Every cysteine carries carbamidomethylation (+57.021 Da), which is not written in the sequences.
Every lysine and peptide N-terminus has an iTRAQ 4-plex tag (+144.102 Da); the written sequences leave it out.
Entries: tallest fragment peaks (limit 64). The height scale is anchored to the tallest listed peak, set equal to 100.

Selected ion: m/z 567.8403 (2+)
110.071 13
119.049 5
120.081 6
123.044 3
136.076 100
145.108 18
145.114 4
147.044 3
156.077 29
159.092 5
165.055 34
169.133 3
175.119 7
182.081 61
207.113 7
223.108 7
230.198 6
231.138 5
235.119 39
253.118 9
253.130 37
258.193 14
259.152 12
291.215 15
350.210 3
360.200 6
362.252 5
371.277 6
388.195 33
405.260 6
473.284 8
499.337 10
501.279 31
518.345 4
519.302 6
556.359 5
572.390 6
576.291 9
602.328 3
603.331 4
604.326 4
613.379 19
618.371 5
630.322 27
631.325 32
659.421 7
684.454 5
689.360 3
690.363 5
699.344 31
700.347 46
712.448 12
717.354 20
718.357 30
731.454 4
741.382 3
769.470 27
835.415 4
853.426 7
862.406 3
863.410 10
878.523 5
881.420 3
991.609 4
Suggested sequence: ILQGGVGIPH - very strong
Chemical formula: C49[13C]3H87N14[15N]O13 | Mass error: -1.6 ppm | Intensity explained: 27% | Bond coverage: 9 of 9 | Protein: Casein kinase I isoform alpha (Csnk1a1, Q8BK63) | Measured neutral mass: 1133.666 Da | Order taken from the database: none
Interpreted peaks: 110.07 imm. H, 145.11 intact tag, 156.08 y1, 230.20 a1, 235.12 y2-H2O, 253.13 y2, 258.19 b1, 371.28 b2, 499.34 b3, 556.36 b4, 613.38 b5, 684.45 a6, 712.45 b6, 769.47 b7

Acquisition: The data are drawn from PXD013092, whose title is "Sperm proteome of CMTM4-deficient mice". Source species: Mus musculus. Sample conditions: material: sperm; itraq mix: Cmtm4 knockout and wild type. The protein sample was treated with trypsin for digestion. The experiment used Q Exactive as its mass spectrometer.